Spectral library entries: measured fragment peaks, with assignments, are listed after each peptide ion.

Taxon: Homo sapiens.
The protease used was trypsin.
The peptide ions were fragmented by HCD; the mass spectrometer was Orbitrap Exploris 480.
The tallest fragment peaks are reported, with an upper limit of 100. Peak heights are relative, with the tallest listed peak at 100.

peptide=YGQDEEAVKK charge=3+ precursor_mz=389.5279
• 129.102; I=37 [y1-18]
• 130.086; I=8 [y1-17]
• 136.076; I=100 [imm(Y)]
• 147.113; I=17 [y1]
• 175.119; I=8
• 186.087; I=11 [int. GQ]
• 203.103; I=9
• 228.171; I=4 [int. VK]
• 231.097; I=6
• 275.208; I=12 [y2]
• 284.087; I=4
• 301.115; I=4 [int. GQD]
• 343.199; I=6 [y6-18^2]
• 371.229; I=10
• 374.120; I=4 [int. DEE]
• 374.276; I=6 [y3]
• 445.157; I=4 [int. DEEA]
• 445.313; I=9 [y4]
• 464.177; I=3 [b4]
• 464.740; I=5 [y8-18^2]
• 465.231; I=8 [y8-17^2]
• 484.739; I=6
• 502.257; I=5 [y9^2]
• 540.264; I=3
• 545.342; I=4
• 546.344; I=8
• 547.347; I=13
• 574.356; I=6 [y5]
• 675.386; I=2
• 676.388; I=6
• 685.387; I=2 [y6-18]
• 703.399; I=5 [y6]
• 800.419; I=2 [y7-18]
• 818.426; I=13 [y7]
• 818.515; I=1
• 999.554; I=1
• 1087.729; I=1
• 1170.305; I=1
Reliability: very strong

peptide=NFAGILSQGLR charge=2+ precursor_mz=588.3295
• 120.081; I=89 [imm(F)]
• 129.102; I=16
• 136.076; I=18
• 175.119; I=29 [y1]
• 185.165; I=59
• 187.144; I=66
• 213.160; I=14
• 215.139; I=77
• 217.097; I=16
• 234.124; I=83 [a2]
• 262.118; I=45 [b2]
• 286.139; I=18
• 316.129; I=10 [b3-17]
• 333.156; I=21 [b3]
• 357.176; I=12
• 375.665; I=14
• 390.178; I=12 [b4]
• 392.193; I=11
• 424.192; I=26
• 432.256; I=56
• 456.245; I=7
• 473.283; I=7 [y4]
• 498.235; I=8
• 529.272; I=6
• 530.254; I=7
• 547.284; I=57
• 549.267; I=7
• 560.315; I=30 [y5]
• 613.265; I=10
• 658.316; I=15
• 673.400; I=56 [y6]
• 675.342; I=50
• 697.390; I=9
• 750.325; I=7
• 774.411; I=36
• 783.378; I=42
• 786.484; I=12 [y7]
• 843.504; I=91 [y8]
• 844.518; I=16
• 847.376; I=37
• 857.445; I=15
• 914.542; I=100 [y9]
• 921.448; I=10
• 924.003; I=2
• 942.467; I=2
• 960.454; I=3
• 1004.516; I=20
• 1061.602; I=2 [y10]
• 1068.518; I=14
• 1071.595; I=14
• 1115.549; I=4
• 1132.582; I=7
• 1170.660; I=2
• 1179.551; I=3
• 1196.563; I=5
• 1203.607; I=5
Reliability: very strong

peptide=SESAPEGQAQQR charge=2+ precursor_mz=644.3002
• 157.978; I=5
• 189.087; I=14 [a2]
• 199.107; I=6 [int. PE-28]
• 200.146; I=5
• 217.082; I=39 [b2]
• 227.103; I=9 [int. PE]
• 245.325; I=5
• 286.104; I=38 [b3-18]
• 287.565; I=5
• 304.114; I=21 [b3]
• 307.815; I=6
• 357.141; I=10 [b4-18]
• 431.236; I=5 [y3]
• 457.227; I=54 [y8^2]
• 502.271; I=6 [y4]
• 559.076; I=6
• 573.141; I=5
• 619.703; I=5
• 687.353; I=35 [y6]
• 816.392; I=10 [y7]
• 851.113; I=6
• 913.448; I=100 [y8]
• 984.481; I=10 [y9]
• 1071.520; I=14 [y10]
• 1170.748; I=7
Reliability: very strong

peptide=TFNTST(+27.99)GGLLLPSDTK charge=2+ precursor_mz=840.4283
• 120.081; I=9 [imm(F)]
• 129.102; I=5 [y1-18]
• 136.076; I=4
• 147.113; I=4 [y1]
• 171.076; I=4
• 188.103; I=5 [int. NT-28]
• 215.139; I=2
• 216.098; I=13 [int. NT]
• 221.128; I=49 [a2]
• 248.160; I=14 [y2]
• 249.123; I=17 [b2]
• 262.118; I=5 [int. FN]
• 300.119; I=6 [int. PSD]
• 339.168; I=3
• 341.219; I=2 [int. GGLL]
• 345.224; I=2
• 363.164; I=6 [b3]
• 363.192; I=3 [y3]
• 401.167; I=6 [int. PSDT]
• 446.203; I=2 [b4-18]
• 450.220; I=4 [y4]
• 452.251; I=4
• 454.301; I=2
• 464.212; I=3 [b4]
• 529.261; I=10 [y5-18]
• 533.235; I=2 [b5-18]
• 539.283; I=3
• 547.272; I=100 [y5]
• 575.266; I=2
• 628.339; I=2
• 641.291; I=2
• 642.275; I=2
• 642.353; I=3
• 660.356; I=22 [y6]
• 741.430; I=4
• 754.373; I=2
• 755.357; I=3
• 773.442; I=12 [y7]
• 776.321; I=2 [b8-18]
• 868.443; I=2
• 886.531; I=3 [y8]
• 889.409; I=2 [b9-18]
• 890.395; I=2 [b9-17]
• 906.440; I=2
• 907.422; I=2 [b9]
• 943.547; I=4 [y9]
• 958.452; I=1
• 985.462; I=1
• 1000.567; I=11 [y10]
• 1002.491; I=1 [b10-18]
• 1003.482; I=2 [b10-17]
• 1005.501; I=2
• 1098.556; I=1
• 1111.600; I=9 [y11-18]
• 1129.609; I=3 [y11]
• 1216.641; I=15 [y12]
• 1317.691; I=8
• 1413.724; I=1 [y14-18]
• 1431.729; I=7 [y14]
Reliability: strong